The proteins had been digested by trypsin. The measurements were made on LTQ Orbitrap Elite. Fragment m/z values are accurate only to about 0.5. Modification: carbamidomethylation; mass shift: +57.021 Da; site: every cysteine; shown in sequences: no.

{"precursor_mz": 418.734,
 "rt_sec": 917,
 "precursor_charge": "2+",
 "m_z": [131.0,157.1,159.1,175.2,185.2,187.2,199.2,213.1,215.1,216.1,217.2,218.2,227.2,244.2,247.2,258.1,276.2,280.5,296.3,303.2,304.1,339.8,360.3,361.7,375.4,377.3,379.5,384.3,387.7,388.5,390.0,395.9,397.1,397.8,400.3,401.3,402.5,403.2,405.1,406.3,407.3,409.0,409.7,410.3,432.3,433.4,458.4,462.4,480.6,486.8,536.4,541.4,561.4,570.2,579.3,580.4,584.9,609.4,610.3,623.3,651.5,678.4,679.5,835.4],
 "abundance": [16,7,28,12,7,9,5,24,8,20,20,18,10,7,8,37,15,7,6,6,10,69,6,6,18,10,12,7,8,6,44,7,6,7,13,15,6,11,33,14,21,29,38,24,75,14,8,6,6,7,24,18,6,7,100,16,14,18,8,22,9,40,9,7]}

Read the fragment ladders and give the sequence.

The precursor is at m/z 418.734, its charge is 2+, and its neutral mass is 835.453 Da.

y ions: C-terminus first, starting mass water plus a proton (19.018):
y1 175.2: +156.2 = R
y2 276.2: +101.0 = T
y? 432.3: +156.1 = a mass that would fit R, or G + V
y? 579.3: +147.0 = F
y? 678.4: +99.1 = V
Difference between MH+ and the last y ion: 158.1 = a mass that would fit A + S, or G + T

b series | from N-terminus | start H+ (1.007):
b2 159.1: +158.1 = a mass that would fit A + S, or G + T
b3 258.1: +99.0 = V
b4 405.1: +147.0 = F
b5 462.4: +57.3 = G
Whole peptide (MH+, less water) minus the last b ion: 356.1 = an open gap

Across the two ladders, b 462.4 to the complement of y 276.2: 98.9 = V

Partial sequence: (158.1 Da)VFGVTR.

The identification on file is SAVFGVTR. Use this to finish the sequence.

158.1: SA, 158.069 by calculation
Peptide mass: 835.455 Da (calculated).

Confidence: almost certain, 99%
Matched peaks: 131.0 = a2+, 157.1 = y1-H2O+, 159.1 = b2+, 175.2 = y1+, 258.1 = b3+, 276.2 = y2+, 339.8 = y6++, 375.4 = y3+ or y7++, 405.1 = b4+, 409.7 = prec-H2O++, 432.3 = y4+, 433.4 = y4+ isotope, 462.4 = b5+, 579.3 = y5+, 580.4 = y5+ isotope, 678.4 = y6+, 679.5 = y6+ isotope